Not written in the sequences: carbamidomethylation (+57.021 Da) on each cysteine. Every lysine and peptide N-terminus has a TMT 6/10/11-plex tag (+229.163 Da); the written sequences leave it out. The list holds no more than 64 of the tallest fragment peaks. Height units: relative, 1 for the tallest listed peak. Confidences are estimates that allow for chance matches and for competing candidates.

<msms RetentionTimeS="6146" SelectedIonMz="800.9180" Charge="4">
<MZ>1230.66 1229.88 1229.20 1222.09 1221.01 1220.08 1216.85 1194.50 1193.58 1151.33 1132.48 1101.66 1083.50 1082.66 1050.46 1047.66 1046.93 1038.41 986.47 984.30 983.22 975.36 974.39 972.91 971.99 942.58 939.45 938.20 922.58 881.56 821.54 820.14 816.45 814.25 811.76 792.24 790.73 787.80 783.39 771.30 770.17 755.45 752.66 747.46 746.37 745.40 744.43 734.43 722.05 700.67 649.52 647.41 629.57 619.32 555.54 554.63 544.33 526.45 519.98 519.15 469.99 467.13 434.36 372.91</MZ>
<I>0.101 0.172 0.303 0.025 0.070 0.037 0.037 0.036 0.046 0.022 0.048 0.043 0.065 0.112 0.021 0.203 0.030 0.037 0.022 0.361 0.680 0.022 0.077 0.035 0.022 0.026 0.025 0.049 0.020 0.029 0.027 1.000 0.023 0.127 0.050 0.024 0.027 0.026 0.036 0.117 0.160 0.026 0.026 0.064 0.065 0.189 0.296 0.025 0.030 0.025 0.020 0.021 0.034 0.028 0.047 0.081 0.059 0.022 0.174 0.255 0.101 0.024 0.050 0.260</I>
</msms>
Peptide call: AAATPEPAVAQPDSTALEGATGQAPPSSK and a sodium ion in place of a proton (+21.982 Da), position not fixed by the fragments (0.40) or none of these (0.60)
Fragment annotation: 983.22 -> y(18)²⁺, 1229.20 -> b(24)²⁺, 744.43 -> y(5), 372.91 -> y(5)²⁺, 770.17 -> b(6), 1082.66 -> y(20)²⁺, 469.99 -> b(8)²⁺, 544.33 -> b(4), 1193.58 -> b(23)²⁺, 1101.66 -> y(9), 647.41 -> y(4)

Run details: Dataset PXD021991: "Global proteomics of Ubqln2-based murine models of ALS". The study's record names Homo sapiens and Mus musculus. Sample details: material: hippocampus; tmt channels: Ubqln2 knockout and wild type littermates mixed; method: TMT10-plex SPS-MS3, Orbitrap Fusion; fraction: 9. Digestion protease: trypsin. Ions fragmented via CID. MS2 resolution: low (0.5 m/z tolerance).